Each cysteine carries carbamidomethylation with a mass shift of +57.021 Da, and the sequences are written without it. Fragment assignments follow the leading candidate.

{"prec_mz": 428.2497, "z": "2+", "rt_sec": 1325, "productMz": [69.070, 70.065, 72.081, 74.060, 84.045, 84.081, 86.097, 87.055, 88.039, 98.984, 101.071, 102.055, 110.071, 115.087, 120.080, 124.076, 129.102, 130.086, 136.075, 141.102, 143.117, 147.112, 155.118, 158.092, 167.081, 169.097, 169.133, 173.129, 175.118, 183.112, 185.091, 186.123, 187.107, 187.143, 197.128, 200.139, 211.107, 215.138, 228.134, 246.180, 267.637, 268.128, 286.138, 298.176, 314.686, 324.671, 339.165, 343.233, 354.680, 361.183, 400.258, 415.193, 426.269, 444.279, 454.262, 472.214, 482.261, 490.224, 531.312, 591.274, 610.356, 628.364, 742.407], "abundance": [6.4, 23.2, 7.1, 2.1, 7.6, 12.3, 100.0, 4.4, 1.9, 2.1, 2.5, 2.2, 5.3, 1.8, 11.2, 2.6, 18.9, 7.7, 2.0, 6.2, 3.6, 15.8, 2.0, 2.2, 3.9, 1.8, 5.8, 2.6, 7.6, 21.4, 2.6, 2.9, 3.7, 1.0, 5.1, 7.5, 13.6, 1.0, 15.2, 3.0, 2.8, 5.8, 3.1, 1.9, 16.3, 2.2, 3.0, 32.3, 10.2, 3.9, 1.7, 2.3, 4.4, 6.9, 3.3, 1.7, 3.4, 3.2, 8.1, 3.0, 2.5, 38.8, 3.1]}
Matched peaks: 147.112 y1, 246.180 y2, 343.233 y3, 444.279 y4, 531.312 y5, 628.364 y6, 314.686 y6²⁺, 742.407 y7, 228.134 b2, 129.102 y1-H2O, 130.086 y1-NH3, 426.269 y4-H2O, 610.356 y6-H2O, 211.107 b2-NH3, 200.139 a2, 167.081 int. PS-H2O, 169.133 int. PV-CO, 185.091 int. PS, 197.128 int. PV, 268.128 int. PST-H2O, 286.138 int. PST, 298.176 int. TPV, 482.261 int. PSTPV, 70.065 imm P, 72.081 imm V, 74.060 imm T, 84.081 imm K-NH3, 86.097 imm L/I, 87.055 imm N
Leading candidate: INPSTPVK, probability 99%
Chemical formula: C38H66N10O12
Error: -1.5 ppm
Cleavages seen: 7 of 7
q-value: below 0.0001
Neutral mass: 854.485 Da
Residues whose order the peaks leave open: none

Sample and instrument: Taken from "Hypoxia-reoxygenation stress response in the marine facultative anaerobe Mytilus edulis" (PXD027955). The biological source of the sample is Mytilus edulis. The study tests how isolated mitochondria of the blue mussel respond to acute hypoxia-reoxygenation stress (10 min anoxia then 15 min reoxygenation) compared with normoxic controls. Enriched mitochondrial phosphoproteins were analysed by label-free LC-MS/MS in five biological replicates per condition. The sample: material: digestive gland mitochondria; extract: phosphoprotein enrichment; treatment: normoxic control. Proteolysis: trypsin. The peptides were measured on Q Exactive.